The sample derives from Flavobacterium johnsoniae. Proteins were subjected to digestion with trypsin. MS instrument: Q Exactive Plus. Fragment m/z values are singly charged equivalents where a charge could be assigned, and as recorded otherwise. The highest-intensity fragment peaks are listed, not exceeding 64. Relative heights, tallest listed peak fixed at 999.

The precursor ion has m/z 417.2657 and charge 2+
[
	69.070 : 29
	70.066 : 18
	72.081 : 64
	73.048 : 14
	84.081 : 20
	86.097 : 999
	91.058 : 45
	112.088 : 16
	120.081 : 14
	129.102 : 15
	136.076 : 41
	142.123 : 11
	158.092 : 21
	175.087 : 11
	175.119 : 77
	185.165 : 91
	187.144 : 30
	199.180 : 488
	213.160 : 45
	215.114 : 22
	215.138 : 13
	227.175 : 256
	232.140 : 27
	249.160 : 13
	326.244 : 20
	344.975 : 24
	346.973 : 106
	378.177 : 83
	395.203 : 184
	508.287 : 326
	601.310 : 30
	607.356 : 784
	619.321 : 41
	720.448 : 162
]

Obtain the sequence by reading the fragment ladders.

The precursor appears at m/z 417.2657 with charge 2+; its neutral mass is 832.517 Da.

We read the y series from the C-terminus, starting from water plus a proton (19.018):
y1 175.119: +156.101 = R
y2 232.140: +57.021 = G
y3 395.203: +163.063 = Y
y4 508.287: +113.084 = L/I
y5 607.356: +99.069 = V
Last y ion to MH+: 226.17 = possibly L/I + L/I

b ions read from the N-terminal end; the starting point is a proton (1.007):
b2 227.175: +226.168 = possibly L/I + L/I
b3 326.244: +99.069 = V

Combined: [226.168 Da]VLYGR. These steps give only the mass of each gap. Mass does not tell L from I, so L stands for either.

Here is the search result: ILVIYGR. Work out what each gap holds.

- IL: calculated 226.168, observed 226.168
The peptide's calculated mass is 832.517 Da.

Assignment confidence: secure
Annotation: 72.081 is immonium V, 86.097 is immonium L/I, 112.088 is immonium R-NH3, 136.076 is immonium Y, 158.092 is y1-NH3, 175.119 is y1, 185.165 is internal-LV-CO, 199.180 is a2, 213.160 is internal-LV, 215.114 is y2-NH3, 227.175 is b2, 232.140 is y2, 326.244 is b3, 378.177 is y3-NH3, 395.203 is y3, 508.287 is y4, 607.356 is y5